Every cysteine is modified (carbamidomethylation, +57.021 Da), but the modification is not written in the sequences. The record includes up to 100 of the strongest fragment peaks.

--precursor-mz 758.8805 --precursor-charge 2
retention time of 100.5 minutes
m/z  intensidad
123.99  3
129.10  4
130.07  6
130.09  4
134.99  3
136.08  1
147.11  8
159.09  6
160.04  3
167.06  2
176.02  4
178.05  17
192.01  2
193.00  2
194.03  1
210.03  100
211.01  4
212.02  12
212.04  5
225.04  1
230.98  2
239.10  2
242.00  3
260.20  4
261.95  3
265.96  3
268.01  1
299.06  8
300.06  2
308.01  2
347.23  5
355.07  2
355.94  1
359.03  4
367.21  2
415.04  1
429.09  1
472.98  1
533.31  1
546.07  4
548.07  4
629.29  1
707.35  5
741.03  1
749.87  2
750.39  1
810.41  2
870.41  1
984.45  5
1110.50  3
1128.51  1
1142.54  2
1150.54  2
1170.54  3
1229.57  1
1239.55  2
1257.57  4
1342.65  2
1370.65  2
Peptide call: [Gln->pyro-Glu]-QVRPGADYNWSLK
Confidence: very high
PTMs: cyclisation to pyroglutamate on the N-terminus | Chemical formula: C69H101N19O20 | Calculated monoisotopic mass: 1515.7470 Da | Precursor error: -0.4 ppm | Matched intensity: 25% | Backbone bonds with an ion: 7 of 12 | From protein: Lipoyl synthase (lipA, P60718) | Protein positions: 204-216 | Taxon: Escherichia coli | Order taken from the database: Q1-R3, P4-D7
Labelled peaks:
- 129.10: y1-H2O
- 130.09: y1-NH3
- 136.08: immonium Y
- 147.11: y1
- 159.09: immonium W
- 260.20: y2
- 347.23: y3
- 367.21: b3
- 533.31: y4
- 629.29: b11++
- 707.35: b7
- 749.87: p-H2O++
- 810.41: y6
- 870.41: b8
- 984.45: b9
- 1142.54: a10
- 1150.54: y10
- 1170.54: b10
- 1229.57: a11
- 1239.55: b11-H2O
- 1257.57: b11
- 1342.65: a12
- 1370.65: b12

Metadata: The sample was taken from Escherichia coli. For digestion, trypsin was used. MS instrument: Q Exactive.